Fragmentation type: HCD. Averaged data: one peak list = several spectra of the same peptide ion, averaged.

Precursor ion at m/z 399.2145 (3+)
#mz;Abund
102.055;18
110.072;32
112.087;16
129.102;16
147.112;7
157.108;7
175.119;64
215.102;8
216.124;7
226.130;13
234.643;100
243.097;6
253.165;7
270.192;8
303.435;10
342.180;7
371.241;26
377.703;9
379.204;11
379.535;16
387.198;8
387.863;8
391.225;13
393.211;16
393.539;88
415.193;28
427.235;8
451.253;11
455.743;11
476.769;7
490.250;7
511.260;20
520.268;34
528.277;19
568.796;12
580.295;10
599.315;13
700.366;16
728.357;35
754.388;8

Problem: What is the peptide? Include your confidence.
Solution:
1. REELAEHRR, firm

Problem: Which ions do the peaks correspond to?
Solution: [(102.055, "immonium E"), (110.072, "immonium H"), (112.087, "immonium R-17"), (157.108, "y1-18"), (175.119, "y1"), (226.130, "y3-17^2"), (234.643, "y3^2"), (387.198, "a3"), (391.225, "y6^2"), (393.211, "prec-18^3"), (393.539, "prec-17^3"), (415.193, "b3"), (451.253, "y3-17"), (455.743, "y7^2"), (511.260, "b8^2"), (520.268, "y8^2"), (528.277, "b4"), (580.295, "y4-17"), (599.315, "b5"), (700.366, "a6"), (728.357, "b6")]

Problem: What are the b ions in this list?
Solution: b3, b4, b5, b6 and b8.

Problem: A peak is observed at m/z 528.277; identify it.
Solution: The ion b4 gives the peak at m/z 528.277; it corresponds to the first 4 residues (REEL), charge 1+.

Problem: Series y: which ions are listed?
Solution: y1, y3, y6, y7 and y8.